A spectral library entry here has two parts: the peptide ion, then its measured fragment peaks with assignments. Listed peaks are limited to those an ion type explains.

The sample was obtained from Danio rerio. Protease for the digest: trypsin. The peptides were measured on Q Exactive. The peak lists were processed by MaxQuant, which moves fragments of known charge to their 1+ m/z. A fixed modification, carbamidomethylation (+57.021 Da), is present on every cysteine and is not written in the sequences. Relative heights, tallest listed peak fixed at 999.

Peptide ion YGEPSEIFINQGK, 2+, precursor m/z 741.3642
101.071 28 Imm-Q
102.055 209 Imm-E
120.081 80 Imm-F
129.102 93 y1-H2O
130.086 41 y1-NH3
136.076 456 Imm-Y
147.112 79 y1
157.097 77 int PS-CO
167.081 53 int PS-H2O
185.092 147 int PS
186.087 37 int QG
187.072 67 int GE
193.097 110 a2
204.134 86 y2
209.092 33 int EP-H2O
217.082 73 int SE
221.092 507 b2
227.102 34 int EP
243.110 48 int NQ
261.159 38 int IF
296.124 102 int EPS-H2O
314.134 216 int EPS
315.166 41 y3-NH3
322.139 36 a3
332.192 76 y3
350.134 171 b3
427.220 109 int PSEI
429.207 67 y4-NH3
446.236 277 y4
559.321 202 y5
574.290 75 int PSEIF
663.264 30 b6
687.366 41 int PSEIFI
706.387 426 y6
819.469 186 y7
948.513 174 y8
1035.545 176 y9
1132.599 999 y10
ID confidence: 0.99